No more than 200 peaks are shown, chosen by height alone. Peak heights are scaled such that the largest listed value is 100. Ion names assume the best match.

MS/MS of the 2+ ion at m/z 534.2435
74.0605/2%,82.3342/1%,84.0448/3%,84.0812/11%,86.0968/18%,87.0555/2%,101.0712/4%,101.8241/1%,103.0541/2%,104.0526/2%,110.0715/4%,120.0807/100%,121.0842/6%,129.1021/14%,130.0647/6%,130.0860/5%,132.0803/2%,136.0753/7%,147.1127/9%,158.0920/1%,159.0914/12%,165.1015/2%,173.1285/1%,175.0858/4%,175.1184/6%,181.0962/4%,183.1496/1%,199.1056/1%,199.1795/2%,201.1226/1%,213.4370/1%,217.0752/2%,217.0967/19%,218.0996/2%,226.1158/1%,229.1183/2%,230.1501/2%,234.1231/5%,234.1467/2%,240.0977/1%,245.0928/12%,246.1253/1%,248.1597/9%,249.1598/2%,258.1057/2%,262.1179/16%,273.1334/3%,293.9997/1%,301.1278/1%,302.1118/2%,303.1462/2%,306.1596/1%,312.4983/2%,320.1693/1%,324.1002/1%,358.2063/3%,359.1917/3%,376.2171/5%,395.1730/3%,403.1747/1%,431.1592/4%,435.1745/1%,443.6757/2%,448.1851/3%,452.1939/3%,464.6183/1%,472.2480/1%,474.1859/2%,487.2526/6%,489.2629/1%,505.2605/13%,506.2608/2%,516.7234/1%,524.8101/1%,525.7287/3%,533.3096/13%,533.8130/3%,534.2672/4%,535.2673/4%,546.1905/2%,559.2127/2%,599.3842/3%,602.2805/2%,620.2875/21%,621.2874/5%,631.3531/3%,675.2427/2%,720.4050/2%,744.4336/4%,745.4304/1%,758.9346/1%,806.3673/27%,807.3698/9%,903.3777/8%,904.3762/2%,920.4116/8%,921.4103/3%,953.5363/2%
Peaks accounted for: imm(T) (74.0605), imm(E-H2O) (84.0448), imm(K-NH3) (84.0812), imm(N) (87.0555), imm(Q) (101.0712), imm(F) (120.0807), imm(F) 13C (121.0842), y1-H2O (129.1021), y1-NH3 (130.0860), y1 (147.1127), imm(W) (159.0914), y2-H2O (230.1501), a2 (234.1231), int(EQ-H2O) (240.0977), b2-NH3 (245.0928), y2 (248.1597), int(EQ) (258.1057), b2 (262.1179), int(NW-CO) (273.1334), int(NW) (301.1278), int(WD) (302.1118), y3-H2O (358.2063), y3-NH3 (359.1917), y3 (376.2171), y6-NH3^2 (395.1730), y7-NH3^2 (452.1939), int(DEQT) (474.1859), y4-H2O (487.2526), y4 (505.2605), y4 13C (506.2608), p-NH3^2 (525.7287), int(WDEQ) (559.2127), y5-H2O (602.2805), y5 (620.2875), y5 13C (621.2874), b5-NH3 (675.2427), y6 (806.3673), y6 13C (807.3698), y7 (920.4116), y7 13C (921.4103)
Call: FNWDEQTK
How sure: 99%
Not ruled out: none
Modified residues: none | Molecular formula: C48H66N12O16 | Calculated monoisotopic mass: 1066.4720 Da | Share of listed intensity explained: 66% | Bond coverage: 7 of 7 | Source protein: Glycerol-3-phosphate dehydrogenase (BATR1942_02250, A0ABM5LUL1) | Residues: 527-534 | Residues whose order the peaks leave open: none

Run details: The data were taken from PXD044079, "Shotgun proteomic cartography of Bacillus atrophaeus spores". The sample under study is from Bacillus atrophaeus ATCC 9372. Sample conditions: strain: ATCC 9372; material: spores; extract: SDS-PAGE single band, trypsin digest. The digesting enzyme was trypsin. For these measurements the instrument was Q Exactive HF.